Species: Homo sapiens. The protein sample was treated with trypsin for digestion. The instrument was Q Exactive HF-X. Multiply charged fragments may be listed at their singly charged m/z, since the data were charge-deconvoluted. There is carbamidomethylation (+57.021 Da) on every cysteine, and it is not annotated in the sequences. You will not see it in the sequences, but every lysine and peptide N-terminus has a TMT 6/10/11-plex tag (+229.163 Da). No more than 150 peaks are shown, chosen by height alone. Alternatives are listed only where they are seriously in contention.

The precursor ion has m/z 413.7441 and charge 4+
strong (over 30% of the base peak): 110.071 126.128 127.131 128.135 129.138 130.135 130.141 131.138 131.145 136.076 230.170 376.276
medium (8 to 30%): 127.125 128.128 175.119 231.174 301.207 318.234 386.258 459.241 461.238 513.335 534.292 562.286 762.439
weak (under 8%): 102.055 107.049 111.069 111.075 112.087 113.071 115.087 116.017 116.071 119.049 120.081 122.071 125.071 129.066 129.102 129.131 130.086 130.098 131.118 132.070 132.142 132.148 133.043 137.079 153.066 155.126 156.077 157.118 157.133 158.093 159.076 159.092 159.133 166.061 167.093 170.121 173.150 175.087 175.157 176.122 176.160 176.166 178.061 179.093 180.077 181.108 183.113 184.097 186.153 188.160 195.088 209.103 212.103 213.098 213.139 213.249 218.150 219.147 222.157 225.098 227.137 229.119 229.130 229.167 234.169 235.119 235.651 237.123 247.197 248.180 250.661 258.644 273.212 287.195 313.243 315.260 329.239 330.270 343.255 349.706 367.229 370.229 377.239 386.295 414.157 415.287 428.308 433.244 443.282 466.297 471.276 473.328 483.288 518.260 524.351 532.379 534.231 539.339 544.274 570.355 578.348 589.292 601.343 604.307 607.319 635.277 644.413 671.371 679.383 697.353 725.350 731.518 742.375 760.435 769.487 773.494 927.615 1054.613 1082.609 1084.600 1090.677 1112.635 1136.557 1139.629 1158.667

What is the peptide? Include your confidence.
ACTYKGHK
Match confidence: 0.99

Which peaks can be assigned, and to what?
H immonium	110.071
H immonium iso1	111.075
tag reporter	126.128
tag reporter	127.125
tag reporter	127.131
tag reporter	128.128
tag reporter	128.135
tag reporter	129.131
tag reporter	129.138
tag reporter	130.135
tag reporter	130.141
tag reporter	131.138
tag reporter	131.145
tag reporter iso1	132.142
tag reporter iso1	132.148
C(cam) immonium	133.043
Y immonium	136.076
Y immonium iso1	137.079
int. GH-CO	167.093
int. GH	195.088
cleaved tag	230.170
cleaved tag iso1	231.174
a(1)	273.212
b(1)	301.207
y(1)	376.276
int. KG	415.287
a(2)	433.244
b(2)	461.238
y(2)	513.335
a(3)	534.292
b(3)-H2O	544.274
b(3)	562.286
y(3)	570.355
int. YKG	578.348
a(4)	697.353
b(4)	725.350
y(4)	927.615
a(5)	1054.613
b(5)	1082.609
y(5)	1090.677
b(6)	1139.629

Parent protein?
Polypeptide N-acetylgalactosaminyltransferase 3 (GALNT3, Q14435), residues 573 to 580.